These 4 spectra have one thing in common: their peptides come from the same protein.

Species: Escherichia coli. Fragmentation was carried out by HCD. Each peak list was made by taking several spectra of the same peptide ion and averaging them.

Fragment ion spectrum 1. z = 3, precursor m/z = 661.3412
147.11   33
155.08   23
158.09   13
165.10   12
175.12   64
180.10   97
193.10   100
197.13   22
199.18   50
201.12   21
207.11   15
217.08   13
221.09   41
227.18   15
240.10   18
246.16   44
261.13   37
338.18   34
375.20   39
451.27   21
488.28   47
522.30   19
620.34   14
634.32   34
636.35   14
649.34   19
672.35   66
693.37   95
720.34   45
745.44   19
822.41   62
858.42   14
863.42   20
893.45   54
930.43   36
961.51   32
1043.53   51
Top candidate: LLNRFTSEQAEGNAIYR
Estimated confidence: near certain, 99%
What each peak is: 158.09 [y1-NH3] | 175.12 [y1] | 199.18 [a2] | 227.18 [b2] | 338.18 [y2] | 451.27 [y3] | 522.30 [y4] | 636.35 [y5] | 693.37 [y6] | 745.44 [b6] | 822.41 [y7] | 893.45 [y8] | 961.51 [b8]

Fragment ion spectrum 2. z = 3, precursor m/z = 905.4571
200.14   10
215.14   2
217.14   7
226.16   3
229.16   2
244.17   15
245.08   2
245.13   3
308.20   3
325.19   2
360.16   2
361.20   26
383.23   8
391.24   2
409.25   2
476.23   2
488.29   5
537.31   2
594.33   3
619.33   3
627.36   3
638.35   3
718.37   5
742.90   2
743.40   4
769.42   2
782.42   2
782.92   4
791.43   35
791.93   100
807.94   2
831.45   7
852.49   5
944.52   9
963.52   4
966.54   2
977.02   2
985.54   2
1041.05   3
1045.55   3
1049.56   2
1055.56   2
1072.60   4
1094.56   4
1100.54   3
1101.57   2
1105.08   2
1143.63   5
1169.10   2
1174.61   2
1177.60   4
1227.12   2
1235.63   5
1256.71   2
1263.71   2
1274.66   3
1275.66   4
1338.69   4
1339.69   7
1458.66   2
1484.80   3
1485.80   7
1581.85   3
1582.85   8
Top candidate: LMDEQQQQVKDDIAQLLNKDWR
Estimated confidence: near certain, 99%
What each peak is: 217.14 [a2] | 245.13 [b2] | 360.16 [b3] | 361.20 [y2] | 476.23 [y3] | 718.37 [y5] | 807.94 [y13++] | 831.45 [y6] | 977.02 [y16-NH3++] | 985.54 [y16++] | 1041.05 [y17-NH3++] | 1049.56 [y17++] | 1055.56 [y8-NH3] | 1072.60 [y8] | 1105.08 [y18-NH3++] | 1143.63 [y9] | 1169.10 [b20-NH3++] | 1177.60 [b20++] | 1227.12 [y20-NH3++] | 1235.63 [y20++] | 1256.71 [y10] | 1458.66 [b12]

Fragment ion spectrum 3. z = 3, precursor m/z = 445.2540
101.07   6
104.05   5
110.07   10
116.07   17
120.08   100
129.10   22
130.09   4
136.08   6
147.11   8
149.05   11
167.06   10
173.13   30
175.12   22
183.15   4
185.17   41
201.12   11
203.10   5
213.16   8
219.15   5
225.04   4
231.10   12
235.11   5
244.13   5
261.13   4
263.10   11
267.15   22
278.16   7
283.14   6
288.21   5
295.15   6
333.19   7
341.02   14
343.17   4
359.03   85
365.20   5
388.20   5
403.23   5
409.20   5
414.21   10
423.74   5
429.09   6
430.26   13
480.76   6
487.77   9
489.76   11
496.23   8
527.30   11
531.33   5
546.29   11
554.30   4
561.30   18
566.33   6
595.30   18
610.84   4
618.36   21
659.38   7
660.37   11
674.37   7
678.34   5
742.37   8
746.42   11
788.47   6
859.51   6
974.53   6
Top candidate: LVFDLQSKLDR
Estimated confidence: near certain, 99%
What each peak is: 101.07 [imm. Q] | 120.08 [imm. F] | 175.12 [y1] | 185.17 [a2] | 213.16 [b2] | 365.20 [y6-NH3++] | 403.23 [y3] | 430.26 [y7++] | 487.77 [y8++] | 531.33 [y4] | 561.30 [y9++] | 610.84 [y10++] | 618.36 [y5] | 746.42 [y6] | 859.51 [y7] | 974.53 [y8]

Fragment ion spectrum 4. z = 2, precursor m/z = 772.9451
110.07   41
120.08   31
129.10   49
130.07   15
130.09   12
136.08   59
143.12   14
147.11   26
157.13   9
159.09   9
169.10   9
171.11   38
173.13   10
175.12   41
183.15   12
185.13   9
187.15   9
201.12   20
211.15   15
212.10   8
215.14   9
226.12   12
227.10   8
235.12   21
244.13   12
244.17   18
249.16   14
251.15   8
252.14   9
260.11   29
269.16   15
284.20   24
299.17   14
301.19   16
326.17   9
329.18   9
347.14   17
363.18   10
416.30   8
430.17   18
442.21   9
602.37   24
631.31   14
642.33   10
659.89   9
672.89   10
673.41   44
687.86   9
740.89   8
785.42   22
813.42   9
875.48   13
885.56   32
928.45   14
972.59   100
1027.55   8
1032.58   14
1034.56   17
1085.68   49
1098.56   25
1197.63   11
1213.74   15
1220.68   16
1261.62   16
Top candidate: LSMQLSIVAGELKR
Estimated confidence: near certain, 99%
What each peak is: 173.13 [a2] | 175.12 [y1] | 201.12 [b2] | 284.20 [internal-IVA] | 329.18 [internal-QLS] | 347.14 [internal-SMQ] | 416.30 [y3] | 442.21 [b4-H2O] | 602.37 [y5] | 642.33 [b6-H2O] | 672.89 [y12++] | 673.41 [y6] | 885.56 [y8] | 972.59 [y9] | 1085.68 [y10] | 1213.74 [y11]

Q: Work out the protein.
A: Chromosome partition protein MukF (mukF, P60293).

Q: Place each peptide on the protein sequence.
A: LLNRFTSEQAEGNAIYR (86-102), LSMQLSIVAGELKR (125-138), LMDEQQQQVKDDIAQLLNKDWR (177-198), LVFDLQSKLDR (252-262).

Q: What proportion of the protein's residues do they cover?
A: 64/440 residues (15%).